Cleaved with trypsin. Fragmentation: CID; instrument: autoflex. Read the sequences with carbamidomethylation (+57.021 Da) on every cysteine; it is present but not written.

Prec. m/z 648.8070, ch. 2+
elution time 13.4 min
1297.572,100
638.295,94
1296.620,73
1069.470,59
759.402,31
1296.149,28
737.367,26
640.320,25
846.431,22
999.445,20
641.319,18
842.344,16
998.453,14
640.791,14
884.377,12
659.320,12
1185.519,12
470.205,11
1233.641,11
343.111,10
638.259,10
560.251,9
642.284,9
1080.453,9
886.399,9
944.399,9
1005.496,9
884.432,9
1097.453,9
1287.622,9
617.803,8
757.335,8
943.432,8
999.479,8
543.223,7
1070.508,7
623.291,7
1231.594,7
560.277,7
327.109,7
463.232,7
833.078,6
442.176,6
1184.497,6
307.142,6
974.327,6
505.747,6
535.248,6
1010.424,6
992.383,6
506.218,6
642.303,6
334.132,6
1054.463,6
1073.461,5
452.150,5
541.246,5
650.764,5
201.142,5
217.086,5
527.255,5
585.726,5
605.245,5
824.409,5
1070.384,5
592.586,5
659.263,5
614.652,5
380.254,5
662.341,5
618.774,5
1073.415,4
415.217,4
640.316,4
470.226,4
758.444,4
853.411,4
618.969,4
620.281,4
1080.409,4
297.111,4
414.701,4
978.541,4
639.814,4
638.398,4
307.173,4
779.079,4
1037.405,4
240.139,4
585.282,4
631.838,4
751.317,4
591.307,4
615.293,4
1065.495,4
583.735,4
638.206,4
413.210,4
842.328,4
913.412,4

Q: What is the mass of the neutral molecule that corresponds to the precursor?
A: By the relation M = (m/z − 1.00728) × 2, M is 1295.599 Da.

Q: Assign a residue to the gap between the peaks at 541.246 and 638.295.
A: A difference of 97.049 is observed; it matches proline (P), residue mass 97.053.

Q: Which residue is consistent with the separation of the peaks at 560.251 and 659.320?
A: Subtraction gives 99.069, which matches the residue mass of valine (V) (99.068).

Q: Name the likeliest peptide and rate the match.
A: NIANM[+15.9949]VPAYCK
Posterior probability: 99%
Alternatives: -

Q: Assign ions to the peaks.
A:
307.142	y2
413.210	b4
470.205	y3
535.248	y9++
541.246	y4
543.223	b5-NH3
560.251	b5
638.295	y5
639.814	p-H2O++
640.316	p-H2O++ isotope
641.319	b6-H2O
642.284	b6-NH3
659.320	b6
737.367	y6
998.453	y8
1069.470	y9

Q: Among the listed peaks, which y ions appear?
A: y2, y3, y4, y5, y6, y8 and y9.

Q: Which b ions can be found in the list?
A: b4, b5 and b6.

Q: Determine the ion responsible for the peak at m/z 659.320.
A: m/z 659.320 is b6: the first 6 residues (NIANMV), charge 1+.

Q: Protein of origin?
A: Carbonic anhydrase (Os01g0639900, Q0JKY8), residues 145 to 155 (shared; other genes: 2).